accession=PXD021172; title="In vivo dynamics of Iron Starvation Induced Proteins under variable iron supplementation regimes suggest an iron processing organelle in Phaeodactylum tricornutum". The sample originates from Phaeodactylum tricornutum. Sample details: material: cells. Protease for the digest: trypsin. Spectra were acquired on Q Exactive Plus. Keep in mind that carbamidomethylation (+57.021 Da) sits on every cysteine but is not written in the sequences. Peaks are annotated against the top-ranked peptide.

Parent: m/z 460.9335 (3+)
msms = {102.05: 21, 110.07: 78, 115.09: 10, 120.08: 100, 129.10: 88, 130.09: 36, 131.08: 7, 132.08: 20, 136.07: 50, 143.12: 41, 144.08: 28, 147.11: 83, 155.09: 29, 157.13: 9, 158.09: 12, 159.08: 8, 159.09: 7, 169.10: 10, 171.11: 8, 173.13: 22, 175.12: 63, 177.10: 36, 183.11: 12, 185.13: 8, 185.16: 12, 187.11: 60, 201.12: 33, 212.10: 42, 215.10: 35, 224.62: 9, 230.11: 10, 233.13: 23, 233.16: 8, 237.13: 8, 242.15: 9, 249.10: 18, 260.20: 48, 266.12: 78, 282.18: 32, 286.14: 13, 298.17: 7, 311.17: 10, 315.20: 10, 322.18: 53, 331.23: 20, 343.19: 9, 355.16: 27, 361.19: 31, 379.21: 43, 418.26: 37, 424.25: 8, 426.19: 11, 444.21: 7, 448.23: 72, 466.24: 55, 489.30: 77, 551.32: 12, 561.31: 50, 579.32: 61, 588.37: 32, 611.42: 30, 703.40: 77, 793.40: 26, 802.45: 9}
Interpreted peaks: 110.07 (imm. H), 129.10 (y1-H2O), 130.09 (y1-NH3), 131.08 (internal AS-CO), 143.12 (internal VA-CO), 147.11 (y1), 157.13 (internal AL-CO), 159.08 (internal AS), 171.11 (internal VA), 185.13 (internal AL), 187.11 (internal VD-CO), 201.12 (y4-NH3 2+), 212.10 (internal ASA-H2O), 215.10 (internal VD), 224.62 (b4-H2O 2+), 230.11 (internal ASA), 242.15 (internal QI), 249.10 (b2-NH3), 260.20 (y2), 266.12 (b2), 286.14 (internal DVA), 331.23 (y3), 343.19 (y7-H2O 2+), 361.19 (b3-H2O), 379.21 (b3), 418.26 (y4), 448.23 (b4-H2O), 466.24 (b4), 489.30 (y5), 551.32 (a5), 579.32 (b5), 588.37 (y6), 703.40 (y7), 802.45 (y8)
Candidates: {"HQISLVDVASALK": "99%"}
Monoisotopic mass: 1379.7773 Da; Error: +1.0 ppm; Explained intensity: 63%; Bonds covered: 11 of 12; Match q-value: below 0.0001; Source protein: PCI domain-containing protein (PHATR_13237, B5Y433); Species: Phaeodactylum tricornutum; Order not shown by the fragments: H1-Q2